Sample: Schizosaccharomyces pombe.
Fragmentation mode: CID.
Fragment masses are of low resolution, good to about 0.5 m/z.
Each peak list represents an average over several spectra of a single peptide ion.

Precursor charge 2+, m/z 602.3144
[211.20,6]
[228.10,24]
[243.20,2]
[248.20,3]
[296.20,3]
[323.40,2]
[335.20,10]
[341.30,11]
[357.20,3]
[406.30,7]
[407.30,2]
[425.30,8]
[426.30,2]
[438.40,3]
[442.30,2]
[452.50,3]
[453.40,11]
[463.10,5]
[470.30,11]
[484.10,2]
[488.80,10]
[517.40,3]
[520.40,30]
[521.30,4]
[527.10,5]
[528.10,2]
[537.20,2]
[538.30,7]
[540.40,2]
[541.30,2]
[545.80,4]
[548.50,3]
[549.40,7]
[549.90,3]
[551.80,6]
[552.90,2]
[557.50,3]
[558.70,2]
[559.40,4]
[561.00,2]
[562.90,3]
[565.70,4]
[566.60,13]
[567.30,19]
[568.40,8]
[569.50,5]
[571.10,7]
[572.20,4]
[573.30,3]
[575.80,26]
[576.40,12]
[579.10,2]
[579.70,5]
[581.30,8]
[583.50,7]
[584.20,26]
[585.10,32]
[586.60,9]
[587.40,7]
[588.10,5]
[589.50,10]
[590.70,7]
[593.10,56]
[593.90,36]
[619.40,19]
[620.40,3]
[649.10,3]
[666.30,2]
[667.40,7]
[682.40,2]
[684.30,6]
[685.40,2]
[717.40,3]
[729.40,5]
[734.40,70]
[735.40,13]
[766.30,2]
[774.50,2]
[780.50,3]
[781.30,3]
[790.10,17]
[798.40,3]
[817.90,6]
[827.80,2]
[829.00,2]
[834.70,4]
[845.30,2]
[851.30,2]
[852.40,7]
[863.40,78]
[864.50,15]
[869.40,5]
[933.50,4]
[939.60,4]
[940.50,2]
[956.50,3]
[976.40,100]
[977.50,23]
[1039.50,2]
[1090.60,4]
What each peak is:
- 248.20: y2
- 335.20: y3
- 406.30: y4
- 520.40: y5
- 619.40: y6
- 734.40: y7
- 863.40: y8
- 976.40: y9
- 488.80: y9++
- 1090.60: y10
- 228.10: b2
- 341.30: b3
- 470.30: b4
- 684.30: b6
- 798.40: b7
- 869.40: b8
- 956.50: b9
- 717.40: y7-NH3
- 211.20: b2-NH3
- 453.40: b4-NH3
- 567.30: b5-H2O
- 666.30: b6-H2O
- 667.40: b6-NH3
- 780.50: b7-H2O
- 852.40: b8-NH3
- 1039.50: b10-H2O
- 442.30: a4
- 593.10: prec-H2O++
- 407.30: y4 isotope
- 521.30: y5 isotope
- 568.40: b5-H2O isotope
- 620.40: y6 isotope
- 685.40: b6 isotope
- 735.40: y7 isotope
- 864.50: y8 isotope
- 977.50: y9 isotope
Sequences that fit:
1) LNLEDVNASTK	0.99
Modifications: none | Molecular formula: C50H86N14O20 | Matched intensity: 60% | Species: Schizosaccharomyces pombe